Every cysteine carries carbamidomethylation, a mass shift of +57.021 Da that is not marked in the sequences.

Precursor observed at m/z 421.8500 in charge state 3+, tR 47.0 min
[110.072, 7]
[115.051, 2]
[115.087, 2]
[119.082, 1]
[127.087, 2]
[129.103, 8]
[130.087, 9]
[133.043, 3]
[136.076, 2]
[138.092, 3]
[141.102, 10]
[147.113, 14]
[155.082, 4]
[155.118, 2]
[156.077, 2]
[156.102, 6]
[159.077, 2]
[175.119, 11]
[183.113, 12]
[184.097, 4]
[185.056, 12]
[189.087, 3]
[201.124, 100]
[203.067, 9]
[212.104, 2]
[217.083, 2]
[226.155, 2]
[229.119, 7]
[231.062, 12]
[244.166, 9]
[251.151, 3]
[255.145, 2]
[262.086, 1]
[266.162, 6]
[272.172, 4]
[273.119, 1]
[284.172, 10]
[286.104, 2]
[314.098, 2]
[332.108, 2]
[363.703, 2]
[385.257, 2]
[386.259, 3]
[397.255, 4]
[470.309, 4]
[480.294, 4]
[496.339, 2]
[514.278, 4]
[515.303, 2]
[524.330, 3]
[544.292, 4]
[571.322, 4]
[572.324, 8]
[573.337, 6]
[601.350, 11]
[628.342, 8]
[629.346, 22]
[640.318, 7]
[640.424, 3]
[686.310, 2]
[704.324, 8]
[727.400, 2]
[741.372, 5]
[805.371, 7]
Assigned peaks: 147.113: y1; 284.172: y2; 397.255: y3; 544.292: y4; 704.324: y5; 805.371: y6; 229.119: b2; 129.103: y1-H2O; 130.087: y1-NH3; 266.162: y2-H2O; 480.294: y4-CH4SO; 741.372: y6-CH4SO; 201.124: a2; 189.087: internal DT-CO; 203.067: internal DD-CO; 217.083: internal DT; 231.062: internal DD; 251.151: internal LH; 262.086: internal TC; 314.098: internal DDT-H2O; 332.108: internal DDT; 110.072: imm(H); 133.043: imm(C(cam))
Shortlist:
1. DLDDTCM[Oxidation]LHK: high, 99%
Modified residues: oxidation on M7 | Calculated mass: 1262.5271 Da | Intensity explained: 55% | Species: Homo sapiens | Order not fixed by the main ion series: D1-L2

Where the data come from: Organism of origin: Homo sapiens. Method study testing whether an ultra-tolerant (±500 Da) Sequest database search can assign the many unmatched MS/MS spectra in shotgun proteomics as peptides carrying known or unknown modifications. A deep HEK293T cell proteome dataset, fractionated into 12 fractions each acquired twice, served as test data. Sample conditions: strain: HEK293T; material: cells; method: Q Exactive, data-dependent MS/MS. Protease for the digest: trypsin. Fragmentation mode: HCD.